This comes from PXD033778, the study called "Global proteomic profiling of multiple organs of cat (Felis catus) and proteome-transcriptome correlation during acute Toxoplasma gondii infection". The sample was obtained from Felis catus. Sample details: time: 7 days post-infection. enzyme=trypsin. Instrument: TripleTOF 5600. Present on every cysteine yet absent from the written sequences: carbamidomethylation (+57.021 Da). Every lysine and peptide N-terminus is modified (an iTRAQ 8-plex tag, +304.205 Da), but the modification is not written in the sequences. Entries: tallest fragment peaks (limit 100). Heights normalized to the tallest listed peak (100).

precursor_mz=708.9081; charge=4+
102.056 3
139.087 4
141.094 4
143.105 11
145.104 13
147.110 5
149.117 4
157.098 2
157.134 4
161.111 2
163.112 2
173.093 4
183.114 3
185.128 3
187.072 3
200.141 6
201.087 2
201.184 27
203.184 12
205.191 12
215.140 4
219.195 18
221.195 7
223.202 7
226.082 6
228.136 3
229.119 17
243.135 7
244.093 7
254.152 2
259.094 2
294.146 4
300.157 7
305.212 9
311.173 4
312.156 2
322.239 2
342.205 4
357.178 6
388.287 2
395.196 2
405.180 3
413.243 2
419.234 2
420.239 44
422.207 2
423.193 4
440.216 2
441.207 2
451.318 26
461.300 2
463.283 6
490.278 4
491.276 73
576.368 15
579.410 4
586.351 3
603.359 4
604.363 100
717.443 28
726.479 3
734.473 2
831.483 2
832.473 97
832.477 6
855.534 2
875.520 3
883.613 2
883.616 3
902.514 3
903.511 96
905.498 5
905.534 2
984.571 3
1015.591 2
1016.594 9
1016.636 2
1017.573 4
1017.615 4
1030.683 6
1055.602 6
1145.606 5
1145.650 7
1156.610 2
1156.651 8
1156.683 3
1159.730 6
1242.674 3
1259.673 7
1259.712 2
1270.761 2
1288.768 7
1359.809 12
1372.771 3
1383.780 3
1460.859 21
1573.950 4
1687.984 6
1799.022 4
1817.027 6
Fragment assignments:
  451.318 y1+ +K
  883.616 y2+ +K
  1030.683 y3+ +F
  1159.730 y4+ +E
  1288.768 y5+ +E
  1359.809 y6+ +A
  1460.859 y7+ +T
  1573.950 y8+ +L
  1687.984 y9+ +N
  1817.027 y10+ +E
  420.239 b1+ +D
  491.276 b2+ +A
  604.363 b3+ +I
  717.443 b4+ +L
  832.473 b5+ +D
  903.511 b6+ +A
  1016.594 b7+ +L
  1259.673 b9+ +EN
  1372.771 b10+ +L
  1270.761 y5-H2O+
  1799.022 y10-H2O+
  586.351 b3-H2O+
  463.283 a2+
  576.368 a3+
  875.520 a6+
  157.134 int AI-CO
  173.093 int TA
  185.128 int AI
  187.072 int DA
  200.141 int NL-CO
  201.087 int AE
  215.140 int LT
  226.082 int EN-H2O
  228.136 int NL
  229.119 int LD
  243.135 int LE
  244.093 int EN
  259.094 int EE
  300.157 int LDA
  342.205 int ILD
  357.178 int LEN
  102.056 imm E
  305.212 cleaved tag
Best candidate: DAILDALENLTAEEFKK (99%)
Modifications: only the fixed ones
Precursor mass error: -0.5 ppm
Bonds covered: 16 of 16
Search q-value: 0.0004
Protein: PYD and CARD domain containing (PYCARD, A0ABI7YZT8)
Observed mass: 2831.603 Da